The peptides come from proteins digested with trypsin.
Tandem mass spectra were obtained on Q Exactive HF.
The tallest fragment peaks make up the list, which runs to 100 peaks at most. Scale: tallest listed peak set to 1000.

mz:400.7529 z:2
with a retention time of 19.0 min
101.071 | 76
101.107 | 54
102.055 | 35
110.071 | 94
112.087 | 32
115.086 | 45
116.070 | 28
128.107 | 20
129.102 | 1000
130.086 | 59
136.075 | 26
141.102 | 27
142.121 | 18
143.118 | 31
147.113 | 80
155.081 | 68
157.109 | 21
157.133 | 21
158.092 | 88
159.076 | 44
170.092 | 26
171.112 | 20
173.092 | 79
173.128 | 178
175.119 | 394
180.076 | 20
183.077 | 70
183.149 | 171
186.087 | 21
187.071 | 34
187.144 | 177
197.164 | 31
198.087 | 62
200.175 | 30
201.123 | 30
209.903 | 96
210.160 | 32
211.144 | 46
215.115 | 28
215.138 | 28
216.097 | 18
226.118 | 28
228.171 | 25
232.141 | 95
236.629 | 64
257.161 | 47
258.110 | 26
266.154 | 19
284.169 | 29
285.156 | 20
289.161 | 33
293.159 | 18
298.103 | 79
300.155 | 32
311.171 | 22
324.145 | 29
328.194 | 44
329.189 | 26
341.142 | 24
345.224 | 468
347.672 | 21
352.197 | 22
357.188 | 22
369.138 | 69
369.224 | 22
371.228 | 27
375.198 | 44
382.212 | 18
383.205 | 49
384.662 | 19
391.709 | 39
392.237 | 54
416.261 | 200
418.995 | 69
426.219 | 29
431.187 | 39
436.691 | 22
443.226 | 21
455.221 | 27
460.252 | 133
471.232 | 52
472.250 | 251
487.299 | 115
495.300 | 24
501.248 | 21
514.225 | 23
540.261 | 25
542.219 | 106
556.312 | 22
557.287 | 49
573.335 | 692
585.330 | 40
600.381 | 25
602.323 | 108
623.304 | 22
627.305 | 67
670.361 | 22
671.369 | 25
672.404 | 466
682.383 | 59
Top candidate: KVLDAVR (confidence 0.85) or something unlisted (confidence 0.15)
Calculated monoisotopic mass: 799.4916 Da | Mass error: -0.4 ppm | Cleavages seen: 5 of 6 | Residues the ladder does not order: A5-V6
Fragment assignments: {"a_1": 101.107, "immonium R-NH3": 112.087, "y_1-H2O": 157.109, "y_1-NH3": 158.092, "y_1": 175.119, "a_2": 200.175, "b_2-H2O": 210.160, "b_2-NH3": 211.144, "b_2": 228.171, "y_2-NH3": 257.161, "int. LDA": 300.155, "y_3-NH3": 328.194, "y_3": 345.224, "prec-NH3++": 392.237, "y_4-NH3": 443.226, "y_4": 460.252, "y_5-NH3": 556.312, "y_5": 573.335, "y_6": 672.404}